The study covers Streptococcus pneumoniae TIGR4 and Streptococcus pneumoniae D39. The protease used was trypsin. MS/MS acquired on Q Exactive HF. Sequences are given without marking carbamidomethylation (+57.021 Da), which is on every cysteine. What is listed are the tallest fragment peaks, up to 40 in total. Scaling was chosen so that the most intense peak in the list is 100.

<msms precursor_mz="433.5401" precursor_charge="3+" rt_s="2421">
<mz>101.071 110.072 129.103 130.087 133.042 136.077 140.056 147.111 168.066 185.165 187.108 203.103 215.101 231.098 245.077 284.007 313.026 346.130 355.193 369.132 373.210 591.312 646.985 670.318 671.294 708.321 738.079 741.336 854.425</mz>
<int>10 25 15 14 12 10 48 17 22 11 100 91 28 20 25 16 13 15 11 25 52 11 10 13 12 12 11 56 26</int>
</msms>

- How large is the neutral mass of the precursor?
  Mass (neutral) 1297.598 Da, computed as (m/z − 1.00728) × 3.

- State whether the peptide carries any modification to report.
  No modification to report.

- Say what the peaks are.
  147.11 -> y1 +K, 373.21 -> y3 +PE, 187.11 -> y3++, 741.34 -> y6 +ACH, 854.43 -> y7 +I, 231.10 -> b2 +TE, 346.13 -> b3 +D, 129.10 -> y1-H2O, 130.09 -> y1-NH3, 355.19 -> y3-H2O, 203.10 -> a2, 215.10 -> int(DV), 245.08 -> int(ED), 369.13 -> int(ACH), 110.07 -> imm H, 133.04 -> imm C(cam)

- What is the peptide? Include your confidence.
  TEDVIACHPEK (confidence 99%)

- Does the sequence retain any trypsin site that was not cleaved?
  It has none.

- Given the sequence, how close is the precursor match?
  The calculated m/z comes out at 433.5397, for an error of +0.9 ppm.